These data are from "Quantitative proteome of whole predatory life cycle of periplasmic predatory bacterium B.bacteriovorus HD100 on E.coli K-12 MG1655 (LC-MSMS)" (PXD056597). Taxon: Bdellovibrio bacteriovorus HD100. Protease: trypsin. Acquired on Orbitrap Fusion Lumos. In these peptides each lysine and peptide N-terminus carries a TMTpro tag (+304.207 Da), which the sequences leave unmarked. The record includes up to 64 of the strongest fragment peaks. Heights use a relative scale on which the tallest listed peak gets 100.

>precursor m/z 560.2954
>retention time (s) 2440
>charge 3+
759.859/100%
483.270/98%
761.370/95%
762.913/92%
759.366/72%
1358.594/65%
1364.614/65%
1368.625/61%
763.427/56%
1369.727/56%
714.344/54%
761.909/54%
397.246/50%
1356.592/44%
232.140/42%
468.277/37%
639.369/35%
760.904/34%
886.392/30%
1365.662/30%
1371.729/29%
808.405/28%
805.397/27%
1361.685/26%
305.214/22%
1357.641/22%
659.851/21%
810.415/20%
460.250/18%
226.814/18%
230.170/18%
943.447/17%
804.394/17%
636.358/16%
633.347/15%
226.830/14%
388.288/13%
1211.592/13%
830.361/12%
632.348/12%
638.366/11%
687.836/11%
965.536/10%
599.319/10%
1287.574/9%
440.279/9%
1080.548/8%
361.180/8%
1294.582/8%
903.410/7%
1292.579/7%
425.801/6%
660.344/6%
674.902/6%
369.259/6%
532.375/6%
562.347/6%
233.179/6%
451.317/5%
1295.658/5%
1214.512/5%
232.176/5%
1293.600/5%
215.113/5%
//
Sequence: YMDGDKEGR [secure]
PTMs: only the fixed ones
Elemental formula: C59[13C]14H117N15[15N]4O23S
Theoretical neutral mass: 1677.8642 Da
Intensity explained: 24%
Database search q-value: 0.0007
Protein: Leucine--tRNA ligase (leuS, Q6MQU3)
Position in protein: 469-477
Fragment matches:
215.113  y2-NH3
232.140  y2
305.214  tag ion
361.180  y3
397.246  y4++
440.279  a1
468.277  b1
483.270  y6++
599.319  b2
659.851  b6++
714.344  b3
886.392  b5
965.536  y6
1211.592  y8